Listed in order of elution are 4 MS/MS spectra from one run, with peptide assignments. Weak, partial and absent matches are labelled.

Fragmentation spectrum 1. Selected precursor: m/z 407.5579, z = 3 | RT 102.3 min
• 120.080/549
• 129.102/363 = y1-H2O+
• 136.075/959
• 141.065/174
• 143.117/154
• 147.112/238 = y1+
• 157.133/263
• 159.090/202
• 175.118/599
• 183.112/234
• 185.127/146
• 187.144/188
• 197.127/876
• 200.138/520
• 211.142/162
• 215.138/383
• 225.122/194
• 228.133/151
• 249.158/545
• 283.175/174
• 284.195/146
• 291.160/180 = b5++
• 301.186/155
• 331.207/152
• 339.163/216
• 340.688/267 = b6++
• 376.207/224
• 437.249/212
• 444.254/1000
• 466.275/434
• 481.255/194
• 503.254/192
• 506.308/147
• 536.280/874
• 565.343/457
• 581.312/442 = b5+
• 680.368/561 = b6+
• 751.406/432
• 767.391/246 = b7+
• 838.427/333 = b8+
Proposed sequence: SHDLKVSAHPK selected as M+2 - low

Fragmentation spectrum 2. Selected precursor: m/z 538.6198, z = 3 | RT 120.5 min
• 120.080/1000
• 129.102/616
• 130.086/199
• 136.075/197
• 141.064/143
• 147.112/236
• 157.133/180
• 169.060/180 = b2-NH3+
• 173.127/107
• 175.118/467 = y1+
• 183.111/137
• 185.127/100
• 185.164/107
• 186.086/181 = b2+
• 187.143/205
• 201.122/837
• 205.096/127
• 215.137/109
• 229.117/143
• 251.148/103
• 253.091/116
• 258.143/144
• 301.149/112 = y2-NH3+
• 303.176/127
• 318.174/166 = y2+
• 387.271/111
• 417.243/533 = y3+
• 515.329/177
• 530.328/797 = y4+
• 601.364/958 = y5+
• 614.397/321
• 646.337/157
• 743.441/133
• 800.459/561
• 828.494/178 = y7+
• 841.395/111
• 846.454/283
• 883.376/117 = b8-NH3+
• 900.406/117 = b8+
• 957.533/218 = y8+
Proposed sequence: ANDDLKENIAIVE(me)R - fairly high

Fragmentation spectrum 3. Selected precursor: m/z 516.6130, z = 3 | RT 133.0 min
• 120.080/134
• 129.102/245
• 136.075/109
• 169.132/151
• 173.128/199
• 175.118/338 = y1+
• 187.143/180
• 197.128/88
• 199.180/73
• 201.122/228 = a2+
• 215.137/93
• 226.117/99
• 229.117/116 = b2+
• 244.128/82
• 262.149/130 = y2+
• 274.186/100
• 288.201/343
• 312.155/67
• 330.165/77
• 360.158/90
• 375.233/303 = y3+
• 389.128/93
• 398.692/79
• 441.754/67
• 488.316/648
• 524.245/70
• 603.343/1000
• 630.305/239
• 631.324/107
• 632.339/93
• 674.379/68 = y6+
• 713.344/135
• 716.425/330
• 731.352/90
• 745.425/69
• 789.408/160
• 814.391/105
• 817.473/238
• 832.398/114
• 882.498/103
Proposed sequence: EVDSKSQVIEGISR selected as M+1 - low; alternatively TVC(cam)IRDSQSILVR selected as M+1 - very low
Another sequence also explains some of the peaks.

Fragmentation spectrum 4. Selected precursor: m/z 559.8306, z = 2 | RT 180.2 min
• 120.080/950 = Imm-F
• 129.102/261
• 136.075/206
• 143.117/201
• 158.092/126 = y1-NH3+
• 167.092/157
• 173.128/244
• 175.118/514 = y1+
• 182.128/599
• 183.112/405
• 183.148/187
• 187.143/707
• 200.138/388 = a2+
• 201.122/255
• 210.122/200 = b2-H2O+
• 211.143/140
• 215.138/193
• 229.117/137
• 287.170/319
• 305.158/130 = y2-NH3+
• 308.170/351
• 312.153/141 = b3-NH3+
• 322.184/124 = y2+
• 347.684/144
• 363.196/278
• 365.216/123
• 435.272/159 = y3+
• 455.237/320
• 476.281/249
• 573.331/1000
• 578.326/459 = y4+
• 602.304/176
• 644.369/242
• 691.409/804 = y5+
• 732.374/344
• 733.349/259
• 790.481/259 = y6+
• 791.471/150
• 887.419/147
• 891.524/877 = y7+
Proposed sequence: QVTVLE(me)LFR - fairly high

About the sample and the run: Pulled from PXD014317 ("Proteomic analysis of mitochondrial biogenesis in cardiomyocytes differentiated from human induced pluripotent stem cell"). The study covers Homo sapiens and Mus musculus. Recorded for this sample: material: iPSC-derived cardiomyocytes; time: day 12 of differentiation; extract: mitochondria-enriched protein extract. Cleavage enzyme: trypsin. Instrument: Q Exactive.